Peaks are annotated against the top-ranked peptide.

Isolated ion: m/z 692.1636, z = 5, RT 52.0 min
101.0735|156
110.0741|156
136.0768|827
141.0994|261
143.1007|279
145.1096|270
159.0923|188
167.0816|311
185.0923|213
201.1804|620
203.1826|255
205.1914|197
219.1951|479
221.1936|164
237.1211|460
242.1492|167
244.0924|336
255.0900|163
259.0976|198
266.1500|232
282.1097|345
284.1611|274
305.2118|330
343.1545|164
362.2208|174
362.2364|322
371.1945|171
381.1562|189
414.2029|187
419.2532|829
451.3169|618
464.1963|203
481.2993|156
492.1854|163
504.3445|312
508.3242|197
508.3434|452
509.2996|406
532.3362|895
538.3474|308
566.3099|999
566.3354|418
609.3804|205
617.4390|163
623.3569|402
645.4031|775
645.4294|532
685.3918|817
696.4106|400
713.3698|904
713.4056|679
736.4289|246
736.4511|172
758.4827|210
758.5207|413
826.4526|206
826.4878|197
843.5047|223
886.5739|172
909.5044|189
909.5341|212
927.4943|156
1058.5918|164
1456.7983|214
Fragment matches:
  451.3169 y1
  508.3434 y2
  623.3569 y3
  736.4511 y4
  1456.7983 y10
  362.2364 b1
  509.2996 b2
  713.4056 b4
  826.4878 b5
  909.5044 b6-H2O
  481.2993 a2
  266.1500 int(PSV-H2O)
  284.1611 int(PSV)
  371.1945 int(IQE)
  110.0741 H immonium
  136.0768 Y immonium
  305.2118 cleaved tag
Interpretation: (itraq8)-GFGFITYADPSVVDQVIQENHVIN(deam)GK(itraq8), highly likely, 90%
Elemental formula: C143[13C]14H242N38[15N]2O47
Monoisotopic mass: 3455.8186 Da
Share of listed intensity explained: 27%
Bonds covered: 9 of 25
Order taken from the database: G3-F4, T6-V16, I17-V22

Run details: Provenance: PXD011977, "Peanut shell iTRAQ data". Origin (species): Arachis hypogaea. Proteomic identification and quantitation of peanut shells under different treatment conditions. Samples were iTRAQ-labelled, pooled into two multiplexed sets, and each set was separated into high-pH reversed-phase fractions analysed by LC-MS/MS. Sample conditions: run type: fraction series; material: shell; extract: high-pH reversed-phase peptide fraction; itraq channels: mixed treatment conditions. Proteolysis was carried out with trypsin. MS used: TripleTOF 5600.